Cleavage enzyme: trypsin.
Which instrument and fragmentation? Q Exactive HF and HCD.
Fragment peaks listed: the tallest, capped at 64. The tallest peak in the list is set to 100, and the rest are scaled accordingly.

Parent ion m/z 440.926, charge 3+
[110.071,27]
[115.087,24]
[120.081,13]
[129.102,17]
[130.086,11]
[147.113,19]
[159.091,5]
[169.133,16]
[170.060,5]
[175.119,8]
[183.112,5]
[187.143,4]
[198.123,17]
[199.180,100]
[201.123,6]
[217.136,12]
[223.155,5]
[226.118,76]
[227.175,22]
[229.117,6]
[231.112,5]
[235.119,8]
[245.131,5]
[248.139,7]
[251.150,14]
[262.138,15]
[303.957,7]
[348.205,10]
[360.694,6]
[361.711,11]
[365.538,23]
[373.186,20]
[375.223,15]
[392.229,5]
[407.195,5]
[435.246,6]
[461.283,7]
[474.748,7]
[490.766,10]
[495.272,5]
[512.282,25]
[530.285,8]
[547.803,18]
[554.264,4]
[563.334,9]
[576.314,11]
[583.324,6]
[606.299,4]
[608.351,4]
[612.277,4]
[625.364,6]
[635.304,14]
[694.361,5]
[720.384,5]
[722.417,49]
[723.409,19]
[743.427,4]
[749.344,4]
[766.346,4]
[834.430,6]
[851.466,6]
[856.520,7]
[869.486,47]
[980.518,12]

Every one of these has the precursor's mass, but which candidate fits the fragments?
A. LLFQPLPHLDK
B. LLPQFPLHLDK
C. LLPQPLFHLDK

Choice B, LLPQFPLHLDK. b and y ions matched: 8 for A, 11 for B and 8 for C.

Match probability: 0.99
Fragment assignments: y1 147.113, y2 262.138, y3 375.223, y4 512.282, y5 625.364, y6 722.417, y6++ 361.711, y7 869.486, y7++ 435.246, y9++ 547.803, y9+++ 365.538, b2 227.175, y1-H2O 129.102, y1-NH3 130.086, y7-H2O 851.466, y8-NH3 980.518, y8-NH3++ 490.766, a2 199.180, internal-PQ-CO 198.123, internal-LD-CO 201.123, internal-LH-CO 223.155, internal-PQ 226.118, internal-LD 229.117, internal-LH 251.150, internal-PLH 348.205, internal-PQF 373.186, internal-PLHL 461.283, internal-FPLH 495.272, internal-PLHLD 576.314, internal-PQFPL 583.324, internal-PQFPLH 720.384, immonium H 110.071, immonium F 120.081